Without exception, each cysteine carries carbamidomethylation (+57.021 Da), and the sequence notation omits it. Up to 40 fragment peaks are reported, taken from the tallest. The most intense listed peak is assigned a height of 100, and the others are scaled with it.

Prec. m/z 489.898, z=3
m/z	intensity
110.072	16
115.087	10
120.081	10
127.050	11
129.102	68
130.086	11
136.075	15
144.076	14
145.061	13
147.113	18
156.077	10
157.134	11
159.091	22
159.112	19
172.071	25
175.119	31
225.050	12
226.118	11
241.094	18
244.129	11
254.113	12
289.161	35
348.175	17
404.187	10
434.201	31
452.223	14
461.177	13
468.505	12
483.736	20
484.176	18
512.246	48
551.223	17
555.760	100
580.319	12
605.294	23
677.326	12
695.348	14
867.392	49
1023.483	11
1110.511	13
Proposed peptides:
  NGSVSGVGDDKNYR [99%]
Backbone bonds with an ion: 11 of 13; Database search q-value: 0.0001; Precursor neutral mass: 1466.672 Da
Fragment ions:
127.050  int. GS-H2O
136.075  Imm-Y
144.076  a2
145.061  int. GS
172.071  b2
175.119  y1
241.094  b3-H2O
244.129  int. DK
348.175  y5^2
434.201  y7^2
452.223  y3
483.736  y8^2
512.246  y9^2
555.760  y10^2
580.319  y4
605.294  y11^2
677.326  y13^2
695.348  y5
867.392  y7
1023.483  y9
1110.511  y10

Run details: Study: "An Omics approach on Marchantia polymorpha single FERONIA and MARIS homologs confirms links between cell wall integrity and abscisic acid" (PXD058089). The sample was taken from Marchantia polymorpha. Sample details: run type: fraction series; material: thallus with rhizoids; pooled conditions: Tak-1, Tak-2, Mpfer-1, Mpmri-1; extract: strong cation exchange fractionation; fraction: SCX fraction 7. The digestion used trypsin. Which instrument and fragmentation? Q Exactive Plus and HCD.